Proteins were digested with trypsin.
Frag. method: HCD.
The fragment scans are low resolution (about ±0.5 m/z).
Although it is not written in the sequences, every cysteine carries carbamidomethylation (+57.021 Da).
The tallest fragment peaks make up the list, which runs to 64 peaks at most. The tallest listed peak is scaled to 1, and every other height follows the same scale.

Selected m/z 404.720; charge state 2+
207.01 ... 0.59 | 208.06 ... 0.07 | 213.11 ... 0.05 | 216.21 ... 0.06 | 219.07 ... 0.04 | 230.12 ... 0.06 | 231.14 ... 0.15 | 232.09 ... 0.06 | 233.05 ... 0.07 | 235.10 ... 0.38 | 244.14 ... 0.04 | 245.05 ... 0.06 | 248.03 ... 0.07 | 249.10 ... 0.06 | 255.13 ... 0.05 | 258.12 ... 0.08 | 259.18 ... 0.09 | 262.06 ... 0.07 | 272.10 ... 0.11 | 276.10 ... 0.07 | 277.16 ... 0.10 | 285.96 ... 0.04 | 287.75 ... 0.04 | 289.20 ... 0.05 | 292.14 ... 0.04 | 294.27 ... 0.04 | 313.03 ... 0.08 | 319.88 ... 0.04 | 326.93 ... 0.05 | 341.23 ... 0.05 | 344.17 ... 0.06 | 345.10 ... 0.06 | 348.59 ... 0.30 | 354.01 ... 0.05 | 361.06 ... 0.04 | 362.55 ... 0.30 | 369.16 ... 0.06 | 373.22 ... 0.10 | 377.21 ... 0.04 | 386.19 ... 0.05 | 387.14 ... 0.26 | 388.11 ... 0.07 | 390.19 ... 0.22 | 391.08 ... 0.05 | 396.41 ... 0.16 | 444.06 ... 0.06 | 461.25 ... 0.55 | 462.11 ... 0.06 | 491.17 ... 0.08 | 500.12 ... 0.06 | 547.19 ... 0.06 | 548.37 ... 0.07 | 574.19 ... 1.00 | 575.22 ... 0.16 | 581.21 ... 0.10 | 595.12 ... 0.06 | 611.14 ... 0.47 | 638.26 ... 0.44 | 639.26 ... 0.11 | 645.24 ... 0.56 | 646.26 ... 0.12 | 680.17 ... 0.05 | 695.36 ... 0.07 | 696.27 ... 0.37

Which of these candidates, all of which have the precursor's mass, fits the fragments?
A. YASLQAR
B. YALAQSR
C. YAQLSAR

B, YALAQSR.

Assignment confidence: 99%
Assigned peaks: 207.01 is a2, 231.14 is y4(2+), 235.10 is b2, 244.14 is y2-H2O, 262.06 is y2, 373.22 is y3-NH3, 390.19 is y3, 391.08 is y3 iso1, 461.25 is y4, 462.11 is y4 iso1, 547.19 is b5, 574.19 is y5, 575.22 is y5 iso1, 645.24 is y6, 646.26 is y6 iso1